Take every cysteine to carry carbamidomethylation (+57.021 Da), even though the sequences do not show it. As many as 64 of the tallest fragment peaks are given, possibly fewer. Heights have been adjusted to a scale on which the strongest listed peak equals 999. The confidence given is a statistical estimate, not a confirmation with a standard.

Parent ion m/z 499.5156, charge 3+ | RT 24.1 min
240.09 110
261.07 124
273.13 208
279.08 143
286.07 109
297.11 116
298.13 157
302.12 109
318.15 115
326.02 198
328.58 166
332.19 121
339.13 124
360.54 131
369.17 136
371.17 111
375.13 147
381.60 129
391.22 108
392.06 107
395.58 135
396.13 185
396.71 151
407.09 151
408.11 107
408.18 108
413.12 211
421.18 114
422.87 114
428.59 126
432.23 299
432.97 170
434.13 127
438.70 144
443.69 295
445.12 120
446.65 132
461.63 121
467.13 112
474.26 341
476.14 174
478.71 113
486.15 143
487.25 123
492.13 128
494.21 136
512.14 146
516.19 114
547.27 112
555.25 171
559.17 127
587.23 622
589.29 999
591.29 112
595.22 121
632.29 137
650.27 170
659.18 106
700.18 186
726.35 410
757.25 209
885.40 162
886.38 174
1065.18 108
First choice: CYDGDCHDLDAR (very likely)
Formula: C58H85N19O24S2
Precursor mass error: -13.8 ppm
Intensity explained: 24%
Cleavages seen: 5 of 11
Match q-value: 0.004
Precursor neutral mass: 1495.525 Da
Ion assignments:
589.29 → y5
587.23 → y10(2+)
726.35 → y6
474.26 → y4
443.69 → y7(2+)

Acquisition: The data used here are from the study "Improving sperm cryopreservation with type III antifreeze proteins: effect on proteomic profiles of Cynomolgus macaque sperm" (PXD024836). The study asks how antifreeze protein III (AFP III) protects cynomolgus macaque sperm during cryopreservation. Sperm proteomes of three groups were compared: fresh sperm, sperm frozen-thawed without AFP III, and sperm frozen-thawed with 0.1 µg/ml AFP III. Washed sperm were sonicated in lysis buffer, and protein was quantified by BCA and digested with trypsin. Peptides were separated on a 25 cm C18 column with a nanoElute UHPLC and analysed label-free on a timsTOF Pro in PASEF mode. Sample conditions: organism: Macaca fascicularis; material: sperm. Digestion enzyme: trypsin. The mass spectrometer was timsTOF Pro.